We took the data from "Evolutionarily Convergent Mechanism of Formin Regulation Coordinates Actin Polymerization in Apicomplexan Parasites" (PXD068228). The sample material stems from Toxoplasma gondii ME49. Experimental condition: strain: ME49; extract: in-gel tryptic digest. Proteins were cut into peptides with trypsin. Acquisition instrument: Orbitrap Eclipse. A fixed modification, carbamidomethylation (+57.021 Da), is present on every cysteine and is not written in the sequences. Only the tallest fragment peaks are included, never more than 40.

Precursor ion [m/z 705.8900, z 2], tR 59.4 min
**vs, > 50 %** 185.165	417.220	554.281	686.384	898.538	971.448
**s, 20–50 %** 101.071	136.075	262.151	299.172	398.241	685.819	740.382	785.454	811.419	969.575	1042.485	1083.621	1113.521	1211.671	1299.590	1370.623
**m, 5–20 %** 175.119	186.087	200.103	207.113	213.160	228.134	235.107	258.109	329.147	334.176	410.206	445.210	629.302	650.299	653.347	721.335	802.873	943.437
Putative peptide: AQQNALVPVIDSR 99%
Molecular formula: C60H103N19O20 | Calculated mass: 1409.7627 Da | Cleavages seen: 8 of 12 | Species: Toxoplasma gondii | Residues whose order the peaks leave open: A1-Q2, P8-D11
Explained peaks:
m/z 175.119: y_1
m/z 262.151: y_2
m/z 686.384: y_6
m/z 785.454: y_7
m/z 898.538: y_8
m/z 969.575: y_9
m/z 1083.621: y_10
m/z 1211.671: y_11
m/z 200.103: b_2
m/z 299.172: internal-NAL
m/z 101.071: immonium Q
Probable co-eluting peptide: IVQGLYAAGEAACASVHGANR (3+, m/z 705.68): b_2 213.160, b_4 398.241, y_4 417.220, y_5 554.281, y_6 653.347, y_7 740.382, y_8 811.419, y_9 971.448, y_10 1042.485, y_11 1113.521, y_13 1299.590, y_14 1370.623